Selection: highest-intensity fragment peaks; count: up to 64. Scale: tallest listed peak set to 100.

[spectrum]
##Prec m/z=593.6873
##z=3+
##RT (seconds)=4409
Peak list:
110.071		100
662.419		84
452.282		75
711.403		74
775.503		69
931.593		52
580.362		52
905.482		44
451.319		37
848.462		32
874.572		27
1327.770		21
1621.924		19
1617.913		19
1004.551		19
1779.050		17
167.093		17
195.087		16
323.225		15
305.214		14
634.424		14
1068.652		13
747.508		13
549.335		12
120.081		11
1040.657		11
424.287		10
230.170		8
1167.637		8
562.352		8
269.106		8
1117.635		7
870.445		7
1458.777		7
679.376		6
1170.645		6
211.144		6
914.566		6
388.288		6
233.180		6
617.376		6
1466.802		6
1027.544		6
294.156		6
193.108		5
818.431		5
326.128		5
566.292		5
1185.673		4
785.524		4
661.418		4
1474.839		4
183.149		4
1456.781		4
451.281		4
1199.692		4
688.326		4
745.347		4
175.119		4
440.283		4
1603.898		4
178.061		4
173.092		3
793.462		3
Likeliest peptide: (tmtpro)-FPLLVGHMEK(tmtpro)
Confidence in the match: 99%
PTMs: a TMTpro tag on the N-terminus and a TMTpro tag on K10; Molecular formula: C71[13C]14H137N15[15N]4O19S; Cleavages seen: 9 of 9; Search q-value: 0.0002; Precursor neutral mass: 1778.040 Da; Order not fixed by the main ion series: none
Fragment annotation: y1 = 451.319, y2 = 580.362, y3 = 711.403, y4 = 848.462, y5 = 905.482, y6 = 1004.551, y7 = 1117.635, y9 = 1327.770, b1 = 452.282, b2 = 549.335, b3 = 662.419, b4 = 775.503, b5 = 874.572, b6 = 931.593, b7 = 1068.652, b8 = 1199.692, y2-H2O = 562.352, a1 = 424.287, a3 = 634.424, a4 = 747.508, a7 = 1040.657, parent = 1779.050, internal GH-CO = 167.093, internal PL-CO = 183.149, internal GH = 195.087, internal PL = 211.144, internal HM = 269.106, internal VGH = 294.156, internal GHM = 326.128, internal PLLVGH = 617.376, Imm-H = 110.071, Imm-F = 120.081, intact tag = 305.214

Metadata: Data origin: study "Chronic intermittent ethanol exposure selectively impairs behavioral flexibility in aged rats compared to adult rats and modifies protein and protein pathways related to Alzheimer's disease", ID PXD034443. Sample organism: Rattus norvegicus. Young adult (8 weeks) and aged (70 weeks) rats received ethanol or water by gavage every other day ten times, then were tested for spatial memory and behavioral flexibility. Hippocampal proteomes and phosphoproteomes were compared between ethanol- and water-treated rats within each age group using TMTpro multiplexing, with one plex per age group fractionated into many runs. Sample conditions: material: hippocampus; time: aged (70 weeks old at start); tmt mix: ethanol gavage and water gavage rats; fraction: 23. Protease: trypsin. Measured on Q Exactive HF.